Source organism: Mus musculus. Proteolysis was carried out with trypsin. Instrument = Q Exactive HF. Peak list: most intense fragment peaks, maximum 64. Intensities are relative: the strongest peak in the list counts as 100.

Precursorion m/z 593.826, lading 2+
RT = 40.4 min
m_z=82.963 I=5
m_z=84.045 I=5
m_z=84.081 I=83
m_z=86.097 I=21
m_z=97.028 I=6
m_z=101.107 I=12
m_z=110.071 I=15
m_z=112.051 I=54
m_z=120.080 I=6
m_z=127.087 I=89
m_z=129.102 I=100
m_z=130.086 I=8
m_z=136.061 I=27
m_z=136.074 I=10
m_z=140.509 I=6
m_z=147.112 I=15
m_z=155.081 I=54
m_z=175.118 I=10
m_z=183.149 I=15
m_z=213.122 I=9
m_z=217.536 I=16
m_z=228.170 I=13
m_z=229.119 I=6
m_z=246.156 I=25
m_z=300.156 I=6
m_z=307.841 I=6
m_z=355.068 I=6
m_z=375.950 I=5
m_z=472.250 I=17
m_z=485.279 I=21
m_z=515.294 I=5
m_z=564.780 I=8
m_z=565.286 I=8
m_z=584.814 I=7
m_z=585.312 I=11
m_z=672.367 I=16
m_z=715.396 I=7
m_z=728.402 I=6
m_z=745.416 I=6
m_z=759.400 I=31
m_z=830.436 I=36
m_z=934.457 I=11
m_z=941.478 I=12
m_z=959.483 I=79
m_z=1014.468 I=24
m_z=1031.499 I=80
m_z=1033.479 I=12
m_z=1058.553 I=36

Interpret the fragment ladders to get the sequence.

Taking the precursor at m/z 593.826 with its charge of 2+, we get a neutral mass of 1185.637 Da.

y series, C-terminal end first, starting from the mass of water plus a proton (19.018):
y1 175.118: +156.100 = R
y2 246.156: +71.038 = A
y4 472.250: +226.094 = a mass that would fit E + P
y6 672.367: +200.117 = a mass that would fit L/I + S, or T + V
y7 759.400: +87.033 = S
y8 830.436: +71.036 = A
y9 959.483: +129.047 = E
y10 1058.553: +99.070 = V
From the final y ion to the whole peptide (MH+): 128.09 = K

b ions read from the N-terminal end; the starting point is a proton (1.007):
b2 228.170: +227.163 = a mass that would fit K + V
b? 715.396: +487.226 = a gap of unknown composition
b? 941.478: +226.082 = a mass that would fit E + P
From the last b ion to the whole peptide (MH+ - H2O): 227.16 = a mass that would fit A + R, or K + V

Partial sequence: KVEAS[200.117 Da][226.082 Da]AR.

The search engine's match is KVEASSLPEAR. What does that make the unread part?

- SL: calculated 200.116, observed 200.117
- PE: calculated 226.095, observed 226.082
The whole peptide comes to 1185.635 Da, against 1185.637 measured.

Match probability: 99%
Peak labels: y1+ (175.118), y2+ (246.156), y4+ (472.250), y6+ (672.367), y7+ (759.400), y8+ (830.436), y9+ (959.483), y10+ (1058.553), b2+ (228.170), b7+ (715.396), b9+ (941.478), a1+ (101.107), precursor-H2O++ (584.814), precursor-NH3++ (585.312), VEA internal (300.156), imm(E-H2O) (84.045), imm(K-NH3) (84.081), imm(L/I) (86.097)